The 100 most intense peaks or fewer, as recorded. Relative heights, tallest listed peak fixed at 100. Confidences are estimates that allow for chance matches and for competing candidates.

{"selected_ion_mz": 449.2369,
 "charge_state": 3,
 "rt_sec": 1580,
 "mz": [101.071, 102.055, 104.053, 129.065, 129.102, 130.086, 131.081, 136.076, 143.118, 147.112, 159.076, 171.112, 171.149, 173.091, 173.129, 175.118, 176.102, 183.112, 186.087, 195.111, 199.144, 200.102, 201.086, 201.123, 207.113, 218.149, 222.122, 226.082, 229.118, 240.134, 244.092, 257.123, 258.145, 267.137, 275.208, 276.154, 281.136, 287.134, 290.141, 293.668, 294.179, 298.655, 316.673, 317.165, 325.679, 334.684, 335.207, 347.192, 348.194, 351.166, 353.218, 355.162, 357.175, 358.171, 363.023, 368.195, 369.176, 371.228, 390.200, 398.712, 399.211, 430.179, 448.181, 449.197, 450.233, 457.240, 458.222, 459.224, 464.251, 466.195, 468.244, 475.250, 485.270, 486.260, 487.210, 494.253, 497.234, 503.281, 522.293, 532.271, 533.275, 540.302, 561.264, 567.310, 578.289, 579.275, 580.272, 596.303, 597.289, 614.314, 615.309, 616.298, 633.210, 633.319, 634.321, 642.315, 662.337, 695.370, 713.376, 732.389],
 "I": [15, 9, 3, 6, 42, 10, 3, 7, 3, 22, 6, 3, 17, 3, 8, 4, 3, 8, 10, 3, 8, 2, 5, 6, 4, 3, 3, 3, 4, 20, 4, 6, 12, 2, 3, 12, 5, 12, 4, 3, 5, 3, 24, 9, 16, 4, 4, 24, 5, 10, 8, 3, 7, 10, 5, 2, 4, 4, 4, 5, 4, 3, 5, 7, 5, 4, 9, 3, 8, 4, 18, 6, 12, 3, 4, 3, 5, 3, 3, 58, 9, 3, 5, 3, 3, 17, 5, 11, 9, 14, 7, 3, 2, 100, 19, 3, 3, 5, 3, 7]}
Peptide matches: {"EKLDQVTGQAEK": 0.99}
Modified residues: none
Calculated mass: 1344.6885 Da
Explained intensity: 69%
Bonds covered: 10 of 11
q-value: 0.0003
From protein: Uncharacterized protein (AXG93_1478s1080, A0A176VNK7)
Taxon: Marchantia polymorpha
Precursor neutral mass: 1344.689 Da
Order taken from the database: E1-K2
Labelled peaks: 101.071 imm(Q); 102.055 a1; 129.102 y1-H2O; 130.086 y1-NH3; 131.081 int TG-CO; 147.112 y1; 159.076 int TG; 173.091 int AE-CO; 173.129 int VT-CO; 183.112 int VT-H2O; 186.087 int GQ; 200.102 int QA; 201.086 int AE; 201.123 int VT; 229.118 int LD; 240.134 b2-H2O; 244.092 int DQ; 257.123 int GQA; 258.145 b2; 276.154 y2; 287.134 int TGQ; 298.655 b5-H2O^2; 317.165 y6^2; 347.192 y3; 348.194 y3 isotope; 353.218 b3-H2O; 357.175 int LDQ; 358.171 int TGQA; 371.228 b3; 398.712 b7-H2O^2; 399.211 b7-H2O^2 isotope; 457.240 y4-H2O; 458.222 y4-NH3; 459.224 y4-NH3 isotope; 468.244 b4-H2O; 475.250 y4; 485.270 int KLDQ; 486.260 b4; 532.271 y5; 533.275 y5 isotope; 596.303 b5-H2O; 597.289 b5-NH3; 614.314 b5; 615.309 y6-H2O; 616.298 y6-NH3; 633.319 y6; 634.321 y6 isotope; 695.370 b6-H2O; 713.376 b6; 732.389 y7

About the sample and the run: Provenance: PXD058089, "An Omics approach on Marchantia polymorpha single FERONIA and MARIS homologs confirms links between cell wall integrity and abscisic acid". The sample was sourced from Marchantia polymorpha. Protease for the digest: trypsin. Instrument: Q Exactive Plus; fragmentation: HCD.